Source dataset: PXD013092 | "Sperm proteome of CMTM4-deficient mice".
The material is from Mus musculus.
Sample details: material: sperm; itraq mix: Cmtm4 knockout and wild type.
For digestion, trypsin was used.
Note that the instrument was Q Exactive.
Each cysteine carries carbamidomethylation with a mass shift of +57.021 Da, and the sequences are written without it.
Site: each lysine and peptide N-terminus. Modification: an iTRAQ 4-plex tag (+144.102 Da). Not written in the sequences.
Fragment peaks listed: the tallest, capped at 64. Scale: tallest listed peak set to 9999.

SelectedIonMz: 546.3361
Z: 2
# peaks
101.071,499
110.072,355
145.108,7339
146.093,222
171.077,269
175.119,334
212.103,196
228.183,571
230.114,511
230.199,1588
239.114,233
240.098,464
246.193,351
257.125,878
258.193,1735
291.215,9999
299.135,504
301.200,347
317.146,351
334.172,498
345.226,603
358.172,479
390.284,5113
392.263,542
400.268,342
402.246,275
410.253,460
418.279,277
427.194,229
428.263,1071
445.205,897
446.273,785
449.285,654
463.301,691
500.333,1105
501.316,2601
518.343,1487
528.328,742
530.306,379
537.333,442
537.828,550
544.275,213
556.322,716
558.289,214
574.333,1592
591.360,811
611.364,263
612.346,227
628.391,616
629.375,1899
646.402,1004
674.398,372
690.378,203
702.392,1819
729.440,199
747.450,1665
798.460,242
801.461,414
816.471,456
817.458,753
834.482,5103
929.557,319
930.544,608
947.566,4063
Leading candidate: ISTQQVK
Estimated confidence: 0.99
Calculated monoisotopic mass: 1090.6590 Da; Precursor error: -1.2 ppm; Intensity explained: 79%; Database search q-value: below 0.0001; Taxon: Mus musculus; Observed mass: 1090.658 Da
Peaks accounted for:
m/z 101.071: Imm-Q
m/z 145.108: tag ion
m/z 212.103: internal-TQ-H2O
m/z 230.114: internal-TQ
m/z 230.199: a1
m/z 257.125: internal-QQ
m/z 258.193: b1
m/z 291.215: y1
m/z 299.135: internal-STQ-H2O
m/z 317.146: internal-STQ
m/z 345.226: b2
m/z 358.172: internal-TQQ
m/z 390.284: y2
m/z 418.279: a3
m/z 428.263: b3-H2O
m/z 445.205: internal-STQQ
m/z 446.273: b3
m/z 500.333: y3-H2O
m/z 501.316: y3-NH3
m/z 518.343: y3
m/z 537.333: precursor-H2O++
m/z 537.828: precursor-NH3++
m/z 556.322: b4-H2O
m/z 574.333: b4
m/z 628.391: y4-H2O
m/z 629.375: y4-NH3
m/z 646.402: y4
m/z 674.398: a5
m/z 702.392: b5
m/z 729.440: y5-H2O
m/z 747.450: y5
m/z 801.461: b6
m/z 816.471: y6-H2O
m/z 817.458: y6-NH3
m/z 834.482: y6